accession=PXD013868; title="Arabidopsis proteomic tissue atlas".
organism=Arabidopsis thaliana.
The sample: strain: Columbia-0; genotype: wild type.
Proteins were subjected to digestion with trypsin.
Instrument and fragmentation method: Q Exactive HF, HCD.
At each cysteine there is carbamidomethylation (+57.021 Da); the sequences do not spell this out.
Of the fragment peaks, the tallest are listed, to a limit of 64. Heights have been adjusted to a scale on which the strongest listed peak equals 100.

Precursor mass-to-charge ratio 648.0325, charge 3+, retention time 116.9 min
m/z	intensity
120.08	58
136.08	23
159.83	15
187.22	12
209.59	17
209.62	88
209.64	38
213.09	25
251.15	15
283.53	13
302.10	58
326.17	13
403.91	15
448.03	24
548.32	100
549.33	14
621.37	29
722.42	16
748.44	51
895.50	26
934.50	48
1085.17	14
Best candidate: HLLGSITPDLFSIPYLR 90%
Calculated mass: 1941.0724 Da | Mass error: +1.7 ppm | Stretches of unproven order: H1-L2, L3-I6, P8-D9, S12-I13, P14-R17
Peak labels:
120.08	58	immonium F
136.08	23	immonium Y
159.83	15	unassigned
187.22	12	unassigned
209.59	17	unassigned
209.62	88	unassigned
209.64	38	unassigned
213.09	25	internal PD
251.15	15	b2
283.53	13	unassigned
302.10	58	unassigned
326.17	13	internal PDL
403.91	15	unassigned
448.03	24	unassigned
548.32	100	y4
549.33	14	unassigned
621.37	29	b6
722.42	16	b7
748.44	51	y6
895.50	26	y7
934.50	48	b9
1085.17	14	unassigned